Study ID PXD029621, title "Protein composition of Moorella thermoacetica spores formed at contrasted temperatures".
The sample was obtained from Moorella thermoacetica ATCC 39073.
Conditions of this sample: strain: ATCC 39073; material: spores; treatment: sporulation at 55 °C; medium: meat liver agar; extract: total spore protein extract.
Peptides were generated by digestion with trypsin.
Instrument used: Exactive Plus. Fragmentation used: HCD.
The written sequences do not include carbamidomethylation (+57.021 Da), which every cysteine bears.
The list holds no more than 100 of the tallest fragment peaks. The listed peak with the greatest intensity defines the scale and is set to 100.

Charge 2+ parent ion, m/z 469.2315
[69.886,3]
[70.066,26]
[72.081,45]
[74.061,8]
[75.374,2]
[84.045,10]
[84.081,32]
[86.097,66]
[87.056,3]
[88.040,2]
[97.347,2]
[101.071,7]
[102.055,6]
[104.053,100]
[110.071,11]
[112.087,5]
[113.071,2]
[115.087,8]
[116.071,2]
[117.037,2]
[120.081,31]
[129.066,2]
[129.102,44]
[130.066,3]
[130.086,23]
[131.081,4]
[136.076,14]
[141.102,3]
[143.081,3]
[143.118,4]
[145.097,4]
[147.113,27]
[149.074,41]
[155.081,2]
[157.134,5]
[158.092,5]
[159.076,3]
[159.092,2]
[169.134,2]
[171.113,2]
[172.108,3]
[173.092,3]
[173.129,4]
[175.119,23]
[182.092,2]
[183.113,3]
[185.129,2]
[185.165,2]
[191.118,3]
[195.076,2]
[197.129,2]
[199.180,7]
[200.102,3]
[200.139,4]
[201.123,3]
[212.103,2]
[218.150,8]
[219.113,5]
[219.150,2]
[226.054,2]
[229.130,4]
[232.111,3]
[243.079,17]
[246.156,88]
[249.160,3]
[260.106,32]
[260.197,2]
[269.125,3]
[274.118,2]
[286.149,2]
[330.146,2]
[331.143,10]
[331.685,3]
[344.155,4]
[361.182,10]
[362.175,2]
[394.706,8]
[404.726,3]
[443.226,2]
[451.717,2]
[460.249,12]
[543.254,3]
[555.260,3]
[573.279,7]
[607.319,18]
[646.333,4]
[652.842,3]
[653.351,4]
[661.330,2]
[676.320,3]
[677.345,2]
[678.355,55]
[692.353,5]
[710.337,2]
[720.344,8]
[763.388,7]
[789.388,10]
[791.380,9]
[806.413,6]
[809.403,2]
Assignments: 175.119 -> y(1) +R, 246.156 -> y(2) +A, 361.182 -> y(3) +D, 460.249 -> y(4) +V, 607.319 -> y(5) +F, 678.355 -> y(6) +A, 806.413 -> y(7) +Q, 260.106 -> b(2) +MQ, 331.143 -> b(3) +A, 158.092 -> y(1)-NH3, 229.130 -> y(2)-NH3, 344.155 -> y(3)-NH3, 443.226 -> y(4)-NH3, 661.330 -> y(6)-NH3, 789.388 -> y(7)-NH3, 394.706 -> y(7)-H2O++, 243.079 -> b(2)-NH3, 232.111 -> a(2), 172.108 -> internal QA-CO, 191.118 -> internal AF-CO, 200.102 -> internal QA, 219.113 -> internal AF, 72.081 -> V immonium, 84.045 -> Q-NH3 immonium, 88.040 -> D immonium, 101.071 -> Q immonium, 104.053 -> M immonium, 112.087 -> R-NH3 immonium, 120.081 -> F immonium
Assignment: MQAFVDAR
Reliability: 0.99
Other candidates: n/a
Mods: none
Molecular formula: C40H64N12O12S
Precursor mass error: -0.3 ppm
Explained intensity: 51%
Bond coverage: 7 of 7
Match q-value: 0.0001
Organism: Moorella thermoacetica